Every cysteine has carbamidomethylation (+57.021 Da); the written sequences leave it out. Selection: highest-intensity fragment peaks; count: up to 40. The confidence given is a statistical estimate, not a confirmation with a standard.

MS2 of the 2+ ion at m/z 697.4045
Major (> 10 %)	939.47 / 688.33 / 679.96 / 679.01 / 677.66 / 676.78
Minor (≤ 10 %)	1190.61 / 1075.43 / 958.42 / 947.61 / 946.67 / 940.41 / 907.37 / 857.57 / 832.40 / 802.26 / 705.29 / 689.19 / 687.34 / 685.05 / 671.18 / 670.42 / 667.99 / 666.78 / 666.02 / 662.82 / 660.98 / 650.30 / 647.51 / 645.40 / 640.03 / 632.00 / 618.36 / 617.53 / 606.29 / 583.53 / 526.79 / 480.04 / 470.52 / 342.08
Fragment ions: y6 (618.36), y8 (802.26), y9 (939.47), y10++ (526.79), y12++ (640.03), b3 (342.08), b6 (705.29), b10 (1075.43), b11 (1190.61), b6-H2O (687.34), b9-H2O (958.42), precursor-H2O++ (688.33), y9 13C (940.41)
Candidate: DLLIHLASLVN[+0.9840]GK
Confidence: firm
Modified residues: deamidation on N11
Chemical formula: C63H108N16O19
Calculated monoisotopic mass: 1392.7977 Da
Intensity explained: 24%
From protein: Uncharacterized protein (PIBRA_LOCUS11085, A0A9P0TTM9)
Order not shown by the fragments: S8-V10, G12-K13

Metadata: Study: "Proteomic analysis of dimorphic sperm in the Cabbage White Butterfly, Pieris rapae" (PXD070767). The biological source of the sample is Pieris rapae rapae. Sample details: health: wild-caught adult male. The proteins underwent trypsin digestion. Acquisition: CID on Orbitrap Fusion Lumos. Fragment m/z values are accurate only to about 0.5.